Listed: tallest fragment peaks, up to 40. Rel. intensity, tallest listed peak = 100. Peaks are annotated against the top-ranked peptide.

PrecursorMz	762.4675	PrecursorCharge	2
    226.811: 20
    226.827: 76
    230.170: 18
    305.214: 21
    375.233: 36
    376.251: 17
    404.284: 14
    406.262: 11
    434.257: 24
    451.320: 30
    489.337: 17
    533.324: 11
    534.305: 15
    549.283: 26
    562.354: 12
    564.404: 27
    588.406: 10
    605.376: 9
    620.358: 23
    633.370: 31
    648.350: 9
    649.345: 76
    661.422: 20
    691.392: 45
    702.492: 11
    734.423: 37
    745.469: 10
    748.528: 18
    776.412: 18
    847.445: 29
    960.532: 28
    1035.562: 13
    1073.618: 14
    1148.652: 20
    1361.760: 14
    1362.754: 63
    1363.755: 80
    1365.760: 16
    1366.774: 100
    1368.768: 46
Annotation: 451.320: y(1), 564.404: y(2), 748.528: y(4), 434.257: b(1), 549.283: b(2), 648.350: b(3), 776.412: b(4), 847.445: b(5), 960.532: b(6), 1073.618: b(7), 406.262: a(1), 620.358: a(3), 305.214: intact tag
Matches: {"(+304.21)-EDVQAILK(+304.21)": "near certain"}
Mods: a TMTpro tag on the N-terminus and a TMTpro tag on K8
Theoretical neutral mass: 1522.9216 Da
Share of listed intensity explained: 25%

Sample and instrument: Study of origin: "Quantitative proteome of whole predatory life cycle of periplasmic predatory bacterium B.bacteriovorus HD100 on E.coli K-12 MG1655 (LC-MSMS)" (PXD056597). Source organism: Bdellovibrio bacteriovorus HD100. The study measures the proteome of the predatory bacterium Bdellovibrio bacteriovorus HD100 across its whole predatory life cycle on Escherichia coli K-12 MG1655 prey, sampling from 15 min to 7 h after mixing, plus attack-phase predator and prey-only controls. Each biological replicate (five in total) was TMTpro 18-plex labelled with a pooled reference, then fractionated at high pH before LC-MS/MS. Sample details: strain: HD100 and K-12 MG1655; material: cell pellet; genotype: wild type; medium: Ca/HEPES buffer. Digestion of the proteins employed trypsin. The instrument in this experiment was Orbitrap Fusion Lumos.